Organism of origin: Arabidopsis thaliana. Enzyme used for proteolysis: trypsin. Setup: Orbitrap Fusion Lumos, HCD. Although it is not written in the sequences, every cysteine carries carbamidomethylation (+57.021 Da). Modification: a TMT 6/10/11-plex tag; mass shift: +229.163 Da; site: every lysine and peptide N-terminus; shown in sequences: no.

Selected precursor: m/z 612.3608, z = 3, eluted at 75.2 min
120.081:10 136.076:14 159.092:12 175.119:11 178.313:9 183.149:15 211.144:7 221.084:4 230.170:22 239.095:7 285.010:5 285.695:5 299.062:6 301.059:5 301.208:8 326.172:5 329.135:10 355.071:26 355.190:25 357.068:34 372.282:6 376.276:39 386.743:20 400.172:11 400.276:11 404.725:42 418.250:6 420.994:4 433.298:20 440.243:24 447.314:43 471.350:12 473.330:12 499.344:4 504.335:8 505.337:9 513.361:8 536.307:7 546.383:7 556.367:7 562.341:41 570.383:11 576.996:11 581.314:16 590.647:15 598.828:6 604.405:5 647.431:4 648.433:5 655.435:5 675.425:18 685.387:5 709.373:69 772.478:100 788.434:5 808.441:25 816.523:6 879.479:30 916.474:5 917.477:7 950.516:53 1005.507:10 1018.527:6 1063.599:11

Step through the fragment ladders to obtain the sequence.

Precursor record: m/z 612.3608 | charge 3+ | neutral mass 1834.061 Da.

y-ion ladder, read starting at the C-terminus, from H2O plus a proton (19.018):
y1 376.276: +357.258 = K(+229.16)
y2 447.314: +71.038 = A
y3 562.341: +115.027 = possibly D
y4 675.425: +113.084 = L/I
y5 772.478: +97.053 = P
Beyond the last y ion, up to the whole peptide (MH+): 1062.59 = an unassigned stretch

Take a proton (1.007) as the start and read the b series from the N-terminus:
b2 418.250: +417.243 = a gap that fits G + M, or S + T, after taking off the terminal +229.16 (order open)
b3 581.314: +163.064 = Y
b4 709.373: +128.059 = Q
b5 808.441: +99.068 = V
b6 879.479: +71.038 = A
b7 950.516: +71.037 = A
b8 1063.599: +113.083 = L/I

Reading, N- to C-terminus: [417.243 Da]YQVAALPL[115.027 Da]AK (unresolved stretches are given as masses). L = Leu or Ile.

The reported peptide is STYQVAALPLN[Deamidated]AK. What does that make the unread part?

417.243 Da is [TMT6plex]-ST, whose residues add up to 417.243.
115.027 Da is N[Deamidated], whose residues add up to 115.027.
Whole peptide: calculated 1834.061 Da, measured 1834.061.

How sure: high
Marked peaks:
ion	m/z
imm. Y	136.076
internal LP-CO	183.149
internal LP	211.144
cleaved tag	230.170
internal PLN[Deamidated]	326.172
y1	376.276
y5++	386.743
b2	418.250
y2	447.314
y3	562.341
b3	581.314
y4	675.425
b4	709.373
y5	772.478
b5	808.441
b6	879.479
b7	950.516
b8	1063.599